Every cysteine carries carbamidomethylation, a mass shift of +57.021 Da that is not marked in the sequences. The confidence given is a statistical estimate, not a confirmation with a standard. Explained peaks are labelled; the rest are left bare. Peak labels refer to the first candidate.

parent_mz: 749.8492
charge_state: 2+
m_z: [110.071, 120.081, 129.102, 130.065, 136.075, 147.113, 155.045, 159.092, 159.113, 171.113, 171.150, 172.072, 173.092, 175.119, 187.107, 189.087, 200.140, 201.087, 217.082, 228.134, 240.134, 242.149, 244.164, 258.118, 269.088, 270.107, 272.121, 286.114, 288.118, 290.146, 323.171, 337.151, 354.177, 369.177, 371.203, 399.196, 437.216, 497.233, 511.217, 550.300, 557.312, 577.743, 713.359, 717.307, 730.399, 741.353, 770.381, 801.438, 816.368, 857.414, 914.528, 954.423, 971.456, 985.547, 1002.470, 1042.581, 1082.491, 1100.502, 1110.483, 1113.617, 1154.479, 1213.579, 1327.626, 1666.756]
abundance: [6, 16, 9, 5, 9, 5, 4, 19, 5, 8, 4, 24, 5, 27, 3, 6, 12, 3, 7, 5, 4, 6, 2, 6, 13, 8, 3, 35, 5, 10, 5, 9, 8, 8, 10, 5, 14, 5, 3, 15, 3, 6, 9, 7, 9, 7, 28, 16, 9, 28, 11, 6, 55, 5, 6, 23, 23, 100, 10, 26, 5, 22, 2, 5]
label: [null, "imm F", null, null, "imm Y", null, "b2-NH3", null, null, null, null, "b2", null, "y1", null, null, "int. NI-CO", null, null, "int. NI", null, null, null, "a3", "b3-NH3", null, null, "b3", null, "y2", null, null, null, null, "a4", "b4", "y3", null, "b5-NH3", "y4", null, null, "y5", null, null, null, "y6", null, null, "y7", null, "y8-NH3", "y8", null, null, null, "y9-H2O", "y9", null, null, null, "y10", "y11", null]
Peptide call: GNNIENSGYLFDR
Confidence: confident, 99%
Mods: none
Molecular formula: C64H95N19O23
Mass error: -0.6 ppm
Bond coverage: 11 of 12
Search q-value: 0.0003
Protein match: Glucan 1,3-beta-glucosidase (SMACR_08936, A0A8S8ZNZ9)
Protein positions: 215-227
Taxon: Sordaria macrospora

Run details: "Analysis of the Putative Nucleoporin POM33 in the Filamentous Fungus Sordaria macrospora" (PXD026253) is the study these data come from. This sample is of Sordaria macrospora origin. Mycelium grown 3 d in liquid BMM; anti-TagRFP-T immunoprecipitation on Protein G Dynabeads; SDS-PAGE, lanes cut into 4 pieces, tryptic in-gel digestion, C18 StageTips; nanoLC C18 94 min gradient, Q Exactive HF, top10 HCD DDA; MaxQuant LFQ. Conditions of this sample: material: mycelium; medium: biomalt maize medium (BMM), liquid; time: 3 days growth; extract: anti-TagRFP-T pulldown, in-gel tryptic digest. The protease here was trypsin. The peptides were measured on Q Exactive HF. Where isotope peaks gave a fragment's charge, it was converted to its singly charged m/z.